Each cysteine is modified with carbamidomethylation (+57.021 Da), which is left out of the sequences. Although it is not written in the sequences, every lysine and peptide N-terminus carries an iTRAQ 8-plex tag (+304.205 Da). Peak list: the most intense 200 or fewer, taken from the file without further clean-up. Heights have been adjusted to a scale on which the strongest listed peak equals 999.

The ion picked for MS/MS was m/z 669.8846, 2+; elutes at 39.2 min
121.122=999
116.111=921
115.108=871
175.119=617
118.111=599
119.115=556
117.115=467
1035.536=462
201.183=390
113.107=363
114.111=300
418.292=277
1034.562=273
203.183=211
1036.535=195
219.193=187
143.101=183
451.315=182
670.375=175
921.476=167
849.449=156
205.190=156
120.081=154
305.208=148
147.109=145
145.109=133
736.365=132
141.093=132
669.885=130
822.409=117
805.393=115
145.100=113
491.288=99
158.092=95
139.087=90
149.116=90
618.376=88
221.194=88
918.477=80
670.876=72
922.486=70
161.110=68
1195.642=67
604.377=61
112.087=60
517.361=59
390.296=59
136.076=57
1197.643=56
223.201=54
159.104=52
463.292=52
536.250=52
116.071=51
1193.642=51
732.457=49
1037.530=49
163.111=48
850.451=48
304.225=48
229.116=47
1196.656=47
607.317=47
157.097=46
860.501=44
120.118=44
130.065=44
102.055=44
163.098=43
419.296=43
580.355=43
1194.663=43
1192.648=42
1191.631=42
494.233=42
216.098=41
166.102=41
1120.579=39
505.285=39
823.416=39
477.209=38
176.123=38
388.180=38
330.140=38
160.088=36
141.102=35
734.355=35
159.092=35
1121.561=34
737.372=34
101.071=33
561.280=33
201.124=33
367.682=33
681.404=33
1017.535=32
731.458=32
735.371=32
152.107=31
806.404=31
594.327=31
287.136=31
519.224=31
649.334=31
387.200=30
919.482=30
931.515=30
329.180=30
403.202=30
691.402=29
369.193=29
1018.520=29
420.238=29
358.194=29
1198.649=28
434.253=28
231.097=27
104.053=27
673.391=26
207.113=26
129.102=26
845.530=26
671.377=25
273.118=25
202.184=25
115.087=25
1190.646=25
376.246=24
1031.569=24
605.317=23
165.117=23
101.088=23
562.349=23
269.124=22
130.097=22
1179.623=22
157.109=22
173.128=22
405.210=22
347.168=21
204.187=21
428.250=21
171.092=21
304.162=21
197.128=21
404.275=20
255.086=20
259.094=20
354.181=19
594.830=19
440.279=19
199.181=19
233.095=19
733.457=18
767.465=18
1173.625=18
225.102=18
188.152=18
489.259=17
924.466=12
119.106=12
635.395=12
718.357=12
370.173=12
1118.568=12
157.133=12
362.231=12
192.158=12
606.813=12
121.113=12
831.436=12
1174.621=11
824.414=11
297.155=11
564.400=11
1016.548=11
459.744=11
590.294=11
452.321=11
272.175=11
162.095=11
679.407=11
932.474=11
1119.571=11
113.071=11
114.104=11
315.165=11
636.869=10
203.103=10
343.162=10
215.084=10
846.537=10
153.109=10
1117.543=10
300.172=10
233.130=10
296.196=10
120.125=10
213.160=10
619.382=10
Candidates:
  LVSQLFGDR | 99%
Modified residues: only the fixed ones; Elemental formula: C53[13C]7H99N16[15N]O17; Calculated mass: 1337.7610 Da; Precursor mass error: -4.7 ppm; Intensity explained: 51%; Measured neutral mass: 1337.755 Da; Residues whose order the peaks leave open: G7-D8
Identified fragments:
  101.071 immonium Q
  112.087 immonium R-NH3
  113.107 reporter ion
  114.104 reporter ion
  114.111 reporter ion
  115.108 reporter ion
  116.111 reporter ion
  117.115 reporter ion
  118.111 reporter ion
  119.106 reporter ion
  119.115 reporter ion
  120.118 reporter ion
  121.113 reporter ion
  121.122 reporter ion
  157.109 y1-H2O
  158.092 y1-NH3
  175.119 y1
  176.123 y1 isotope
  273.118 y2-NH3
  297.155 int. VSQ-H2O
  304.162 y5++
  305.208 cleaved tag
  315.165 int. VSQ
  329.180 int. SQL
  330.140 y3-NH3
  347.168 y3
  390.296 a1
  403.202 y7-NH3++
  418.292 b1
  419.296 b1 isotope
  428.250 int. VSQL
  477.209 y4-NH3
  494.233 y4
  517.361 b2
  590.294 y5-NH3
  607.317 y5
  669.885 parent++
  718.357 y6-NH3
  732.457 b4
  733.457 b4 isotope
  735.371 y6
  805.393 y7-NH3
  806.404 y7-NH3 isotope
  822.409 y7
  823.416 y7 isotope
  824.414 y7 2nd isotope
  845.530 b5
  846.537 b5 isotope
  921.476 y8
  922.486 y8 isotope
Probable co-eluting peptide: DANEAIILALTEK/3 at m/z 670.39, with y1 451.315, y2 580.355, b3 605.317, y3 681.404, b4 734.355, b6 918.477, b7 1031.569

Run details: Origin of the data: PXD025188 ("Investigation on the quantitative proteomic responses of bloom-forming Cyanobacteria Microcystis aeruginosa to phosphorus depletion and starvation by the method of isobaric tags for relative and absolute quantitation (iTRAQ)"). Species: Microcystis aeruginosa. Conditions of this sample: strain: FACHB-905; material: cells; medium: BG-11 with varied phosphorus; time: 7 days; mixed conditions: phosphorus 5.4 mg/L (2 replicates), 0.054 mg/L (3 replicates), 0 mg/L (3 replicates); fraction: SCX fraction 5. The sample was digested using trypsin. Fragmentation was carried out by HCD, with Q Exactive HF as the instrument.